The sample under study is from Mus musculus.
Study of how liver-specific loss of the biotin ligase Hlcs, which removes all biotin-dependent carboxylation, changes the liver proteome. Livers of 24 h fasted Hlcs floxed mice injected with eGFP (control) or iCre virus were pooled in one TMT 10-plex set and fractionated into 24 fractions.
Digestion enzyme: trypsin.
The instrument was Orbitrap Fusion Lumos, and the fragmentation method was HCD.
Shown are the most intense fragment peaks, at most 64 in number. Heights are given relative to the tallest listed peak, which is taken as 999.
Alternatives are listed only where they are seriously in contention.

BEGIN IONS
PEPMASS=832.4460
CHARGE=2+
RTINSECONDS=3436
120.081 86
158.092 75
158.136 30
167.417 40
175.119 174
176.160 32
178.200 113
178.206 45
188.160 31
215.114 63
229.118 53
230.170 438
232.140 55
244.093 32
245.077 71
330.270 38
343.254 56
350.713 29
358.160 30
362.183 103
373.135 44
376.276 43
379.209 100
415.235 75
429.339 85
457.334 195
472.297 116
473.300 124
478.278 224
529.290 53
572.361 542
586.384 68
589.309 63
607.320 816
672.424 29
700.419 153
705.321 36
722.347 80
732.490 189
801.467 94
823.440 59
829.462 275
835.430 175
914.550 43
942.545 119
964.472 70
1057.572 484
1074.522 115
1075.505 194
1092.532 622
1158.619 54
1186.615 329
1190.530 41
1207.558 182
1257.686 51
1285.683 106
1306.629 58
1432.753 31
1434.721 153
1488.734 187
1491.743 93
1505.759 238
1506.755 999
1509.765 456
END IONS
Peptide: K(+229.16)VDQELDEVFGR (moderate); (+229.16)-KVDQELDEVFGR (very low)
The doubt is over which residue is modified.
Measured neutral mass: 1662.877 Da
Assigned peaks, taking the likeliest candidate: {"175.12": "y1", "232.14": "y2", "379.21": "y3", "478.28": "y4", "607.32": "y5", "722.35": "y6", "835.43": "y7", "964.47": "y8", "1092.53": "y9", "1207.56": "y10", "1306.63": "y11", "457.33": "b2", "572.36": "b3", "700.42": "b4", "829.46": "b5", "942.55": "b6", "1057.57": "b7", "529.29": "b7++", "1186.62": "b8", "1285.68": "b9", "1432.75": "b10", "158.09": "y1-NH3", "215.11": "y2-NH3", "362.18": "y3-NH3", "589.31": "y5-H2O", "705.32": "y6-NH3", "1074.52": "y9-H2O", "1075.51": "y9-NH3", "1190.53": "y10-NH3", "330.27": "a1", "429.34": "a2", "672.42": "a4", "801.47": "a5", "914.55": "a6", "1158.62": "a8", "1257.69": "a9", "823.44": "p-H2O++", "229.12": "int. LD", "244.09": "int. DQ", "245.08": "int. DE", "358.16": "int. ELD", "373.14": "int. DQE", "120.08": "imm(F)", "230.17": "whole tag"}